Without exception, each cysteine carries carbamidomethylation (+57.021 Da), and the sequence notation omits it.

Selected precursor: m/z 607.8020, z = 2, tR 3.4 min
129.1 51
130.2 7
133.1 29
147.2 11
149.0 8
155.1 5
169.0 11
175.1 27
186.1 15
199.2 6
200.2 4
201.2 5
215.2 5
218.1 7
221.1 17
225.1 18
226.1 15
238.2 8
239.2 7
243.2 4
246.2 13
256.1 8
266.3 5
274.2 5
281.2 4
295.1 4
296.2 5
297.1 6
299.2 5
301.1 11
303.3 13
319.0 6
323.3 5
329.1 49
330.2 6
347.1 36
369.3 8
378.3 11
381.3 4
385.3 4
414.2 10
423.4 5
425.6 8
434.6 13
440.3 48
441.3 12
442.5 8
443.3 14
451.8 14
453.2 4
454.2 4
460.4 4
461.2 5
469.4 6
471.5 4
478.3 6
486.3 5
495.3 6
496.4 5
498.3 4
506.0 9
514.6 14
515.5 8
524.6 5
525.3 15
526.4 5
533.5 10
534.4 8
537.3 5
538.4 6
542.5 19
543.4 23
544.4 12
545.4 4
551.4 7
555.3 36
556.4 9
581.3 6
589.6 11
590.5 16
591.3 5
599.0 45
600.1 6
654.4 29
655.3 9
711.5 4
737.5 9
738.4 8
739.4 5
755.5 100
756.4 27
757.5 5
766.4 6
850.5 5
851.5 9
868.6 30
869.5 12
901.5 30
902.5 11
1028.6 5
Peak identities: y1 +R at 175.1; y2 +K at 303.3; y3 +H at 440.3; y4 +D at 555.3; y5 +V at 654.4; y6 +T at 755.5; y6 2+ at 378.3; y7 +I at 868.6; y8 +C at 1028.6; b3 +EGC at 347.1; b4 +I at 460.4; y4-H2O at 537.3; y4-NH3 at 538.4; y6-H2O at 737.5; y7-H2O at 850.5; y7-NH3 at 851.5; b2-H2O at 169.0; b3-H2O at 329.1; y9 2+ or b5-H2O at 543.4; p-H2O 2+ at 599.0; y3 13C at 441.3; y4 13C at 556.4; y5 13C at 655.3; y6 13C at 756.4; y7 13C at 869.5
Top candidate: EGCITVDHKR - almost certain, 99%
Modifications: only the fixed ones | Chemical formula: C49H83N17O17S | Precursor mass error: +1.7 ppm | Cleavages seen: 8 of 9 | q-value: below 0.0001 | Protein match: Uncharacterized ferredoxin-like protein YdhY (ydhY, P0AAL7) | Observed mass: 1213.589 Da | Residues the ladder does not order: E1-G2

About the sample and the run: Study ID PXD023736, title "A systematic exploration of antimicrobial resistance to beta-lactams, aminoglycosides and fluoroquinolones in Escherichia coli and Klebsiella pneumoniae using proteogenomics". Organism(s): Escherichia coli. Sample details: material: cell pellet; medium: Mueller-Hinton II broth; time: overnight culture. The proteins were cleaved with trypsin. Tandem mass spectra were obtained on Orbitrap Fusion Lumos by means of HCD fragmentation. Fragments were measured at unit resolution, so match them within 0.5 m/z.